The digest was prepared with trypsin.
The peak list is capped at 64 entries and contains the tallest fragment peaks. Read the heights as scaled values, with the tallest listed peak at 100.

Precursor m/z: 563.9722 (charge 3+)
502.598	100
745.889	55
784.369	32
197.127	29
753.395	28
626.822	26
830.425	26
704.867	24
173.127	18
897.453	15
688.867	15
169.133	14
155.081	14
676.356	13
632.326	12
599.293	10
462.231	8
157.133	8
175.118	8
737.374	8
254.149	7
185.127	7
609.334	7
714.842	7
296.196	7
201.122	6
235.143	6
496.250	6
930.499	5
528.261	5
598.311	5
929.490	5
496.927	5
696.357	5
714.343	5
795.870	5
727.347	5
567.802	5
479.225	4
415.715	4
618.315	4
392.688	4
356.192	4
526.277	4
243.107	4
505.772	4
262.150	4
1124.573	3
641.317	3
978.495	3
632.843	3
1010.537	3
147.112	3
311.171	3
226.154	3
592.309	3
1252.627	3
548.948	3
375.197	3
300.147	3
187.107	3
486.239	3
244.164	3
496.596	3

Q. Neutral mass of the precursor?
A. 1688.895 Da [(m/z − 1.00728) × 3].

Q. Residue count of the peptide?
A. 17 residues long.

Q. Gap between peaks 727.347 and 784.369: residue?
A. The interval measures 57.022 and matches glycine (G), residue mass 57.021.

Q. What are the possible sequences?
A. IAPGVGANLLGQHSAER
Assignment confidence: confident

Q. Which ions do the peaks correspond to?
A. 157.133 = a(2); 175.118 = y(1); 185.127 = b(2); 243.107 = int GAN; 254.149 = int PGV; 300.147 = y(5)(2+); 311.171 = int PGVG; 356.192 = int GANL; 375.197 = y(3); 392.688 = y(7)(2+); 462.231 = y(4); 496.250 = int PGVGAN; 502.598 = y(15)(3+); 505.772 = y(9)(2+); 526.277 = y(16)(3+); 598.311 = y(11)(2+); 599.293 = y(5); 618.315 = y(12)-NH3(2+); 626.822 = y(12)(2+); 676.356 = y(13)(2+); 696.357 = y(14)-NH3(2+); 704.867 = y(14)(2+); 727.347 = y(6); 753.395 = y(15)(2+); 784.369 = y(7); 897.453 = y(8); 1010.537 = y(9); 1124.573 = y(10); 1252.627 = y(12)